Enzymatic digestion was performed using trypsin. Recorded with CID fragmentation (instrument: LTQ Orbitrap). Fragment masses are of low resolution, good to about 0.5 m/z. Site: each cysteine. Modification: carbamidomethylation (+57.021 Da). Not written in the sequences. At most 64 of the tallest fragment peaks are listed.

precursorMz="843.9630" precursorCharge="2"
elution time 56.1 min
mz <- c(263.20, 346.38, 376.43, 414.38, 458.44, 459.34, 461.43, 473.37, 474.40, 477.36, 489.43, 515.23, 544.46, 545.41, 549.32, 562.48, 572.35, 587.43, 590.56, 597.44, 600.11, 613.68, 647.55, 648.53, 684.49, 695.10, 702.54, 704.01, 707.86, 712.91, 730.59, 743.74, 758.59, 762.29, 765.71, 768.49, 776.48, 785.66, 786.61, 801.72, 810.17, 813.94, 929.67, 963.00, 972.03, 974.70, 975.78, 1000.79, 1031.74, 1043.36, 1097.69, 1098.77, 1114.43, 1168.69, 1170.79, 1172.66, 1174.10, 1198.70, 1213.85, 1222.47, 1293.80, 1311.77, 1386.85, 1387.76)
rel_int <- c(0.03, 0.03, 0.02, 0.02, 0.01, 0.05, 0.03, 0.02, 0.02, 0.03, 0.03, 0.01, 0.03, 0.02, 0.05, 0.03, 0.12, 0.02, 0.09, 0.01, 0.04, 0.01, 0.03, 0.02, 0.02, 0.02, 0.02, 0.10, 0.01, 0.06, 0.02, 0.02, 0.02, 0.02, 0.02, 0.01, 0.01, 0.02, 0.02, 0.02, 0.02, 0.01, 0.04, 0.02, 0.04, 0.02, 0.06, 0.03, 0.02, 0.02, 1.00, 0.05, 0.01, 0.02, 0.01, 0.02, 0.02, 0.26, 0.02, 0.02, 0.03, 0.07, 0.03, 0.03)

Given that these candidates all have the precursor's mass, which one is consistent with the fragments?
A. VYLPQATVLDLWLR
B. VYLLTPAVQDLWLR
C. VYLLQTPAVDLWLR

The answer is B.

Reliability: 99%
Fragment assignments:
ion	m/z
y9	1097.69
y10	1198.70
b5-H2O	572.35
y12-H2O²⁺	704.01
b5	590.56
y11	1311.77
y12²⁺	712.91
y9²⁺	549.32
y9 M+1	1098.77
y7	929.67
y10²⁺	600.11
b4	489.43
y8	1000.79
a4	461.43
b2	263.20
y11-H2O	1293.80
a5	562.48
b3	376.43
y5	702.54